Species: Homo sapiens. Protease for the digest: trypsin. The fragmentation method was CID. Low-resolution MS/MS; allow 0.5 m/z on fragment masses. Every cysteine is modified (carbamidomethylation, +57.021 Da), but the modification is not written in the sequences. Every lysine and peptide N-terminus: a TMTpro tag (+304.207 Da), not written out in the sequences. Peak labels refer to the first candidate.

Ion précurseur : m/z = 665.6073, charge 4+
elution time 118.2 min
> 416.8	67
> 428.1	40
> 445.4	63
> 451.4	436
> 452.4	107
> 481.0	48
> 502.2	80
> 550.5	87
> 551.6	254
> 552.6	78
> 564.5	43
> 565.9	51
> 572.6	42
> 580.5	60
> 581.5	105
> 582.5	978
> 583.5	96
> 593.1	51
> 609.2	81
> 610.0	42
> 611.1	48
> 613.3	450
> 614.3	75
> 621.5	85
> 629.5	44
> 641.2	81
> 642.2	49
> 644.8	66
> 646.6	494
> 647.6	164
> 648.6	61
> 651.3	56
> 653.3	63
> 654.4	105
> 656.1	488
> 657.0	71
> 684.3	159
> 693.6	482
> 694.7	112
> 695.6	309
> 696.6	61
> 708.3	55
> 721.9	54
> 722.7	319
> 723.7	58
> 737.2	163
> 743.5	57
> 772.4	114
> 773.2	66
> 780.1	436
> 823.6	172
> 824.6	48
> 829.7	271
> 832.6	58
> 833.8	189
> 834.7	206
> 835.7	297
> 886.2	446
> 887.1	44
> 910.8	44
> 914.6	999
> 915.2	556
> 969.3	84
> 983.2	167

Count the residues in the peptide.
17 residues long.

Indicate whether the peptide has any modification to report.
The answer is no.

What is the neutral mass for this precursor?
In daltons, 2658.400, from (m/z − 1.00728) × 4.

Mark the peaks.
m/z 451.4: y1
m/z 582.5: y2
m/z 695.6: y3
m/z 832.6: y4
m/z 551.6: y7²⁺
m/z 609.2: y8²⁺
m/z 613.3: y13³⁺
m/z 823.6: b4
m/z 621.5: b7²⁺
m/z 722.7: b9²⁺
m/z 780.1: b10²⁺
m/z 829.7: b11²⁺
m/z 886.2: b12²⁺
m/z 914.6: b13²⁺
m/z 983.2: b14²⁺
m/z 737.2: b16³⁺
m/z 656.1: b14³⁺ or b8-H2O²⁺
m/z 452.4: y1 M+1
m/z 583.5: y2 M+1
m/z 696.6: y3 M+1
m/z 824.6: b4 M+1

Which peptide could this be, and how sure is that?
LFEEFRDSDDVLGHIMK (confidence 0.99)